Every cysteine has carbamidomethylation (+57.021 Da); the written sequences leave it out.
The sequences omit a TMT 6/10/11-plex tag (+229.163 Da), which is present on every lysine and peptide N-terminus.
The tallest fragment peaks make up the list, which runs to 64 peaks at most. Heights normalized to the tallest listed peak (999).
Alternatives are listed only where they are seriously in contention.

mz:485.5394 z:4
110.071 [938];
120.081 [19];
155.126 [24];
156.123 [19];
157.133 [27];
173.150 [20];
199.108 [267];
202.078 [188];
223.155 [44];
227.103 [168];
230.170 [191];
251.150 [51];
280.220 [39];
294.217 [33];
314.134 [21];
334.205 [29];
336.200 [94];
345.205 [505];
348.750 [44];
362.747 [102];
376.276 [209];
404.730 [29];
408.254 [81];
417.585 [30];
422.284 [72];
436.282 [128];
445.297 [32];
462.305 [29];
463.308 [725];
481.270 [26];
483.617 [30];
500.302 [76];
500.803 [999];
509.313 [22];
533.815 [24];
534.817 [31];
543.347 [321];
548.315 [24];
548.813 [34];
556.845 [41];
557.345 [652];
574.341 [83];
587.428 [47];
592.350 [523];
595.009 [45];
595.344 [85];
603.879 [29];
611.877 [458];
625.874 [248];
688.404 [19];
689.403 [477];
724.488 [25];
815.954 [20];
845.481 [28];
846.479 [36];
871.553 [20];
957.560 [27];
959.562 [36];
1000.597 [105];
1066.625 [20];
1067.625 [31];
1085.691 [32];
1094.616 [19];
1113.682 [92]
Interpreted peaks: 376.276 [y1 +K] | 463.308 [y2 +S] | 592.350 [y3 +E] | 689.403 [y4 +P] | 345.205 [y4^2+] | 587.428 [b1 +K] | 294.217 [b1^2+] | 724.488 [b2 +H] | 362.747 [b2^2+] | 871.553 [b3 +F] | 436.282 [b3^2+] | 1000.597 [b4 +E] | 500.803 [b4^2+] | 334.205 [b4^3+] | 1113.682 [b5 +L] | 557.345 [b5^2+] | 625.874 [b6^2+ +H] | 417.585 [b6^3+] | 445.297 [y2-18] | 223.155 [y2-18^2+] | 574.341 [y3-18] | 336.200 [y4-18^2+] | 404.730 [y5-18^2+] | 1085.691 [a5] | 199.108 [int(PE-28)] | 227.103 [int(PE)] | 251.150 [int(LH)] | 314.134 [int(PES)] | 110.071 [imm H] | 120.081 [imm F] | 230.170 [tag ion]
Putative IDs: {"KHFELHPESK": "99%"}
Modifications: only the fixed ones
Error: -0.6 ppm
Protein match: T9SS C-terminal target domain-containing protein (EG352_03660, A0AAD1DUL3)
Residues: 35-44
Measured neutral mass: 1938.128 Da
Order not fixed by the main ion series: none

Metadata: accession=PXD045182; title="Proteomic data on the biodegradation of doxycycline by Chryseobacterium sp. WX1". The material is from Chryseobacterium sp. P567. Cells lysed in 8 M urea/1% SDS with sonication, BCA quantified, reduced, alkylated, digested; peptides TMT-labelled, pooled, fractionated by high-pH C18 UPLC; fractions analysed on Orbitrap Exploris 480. Conditions of this sample: strain: WX1; material: cells; time: 24 h; medium: doxycycline degradation medium. Proteins were proteolysed with trypsin. Run on Orbitrap Exploris 480, fragmented with HCD.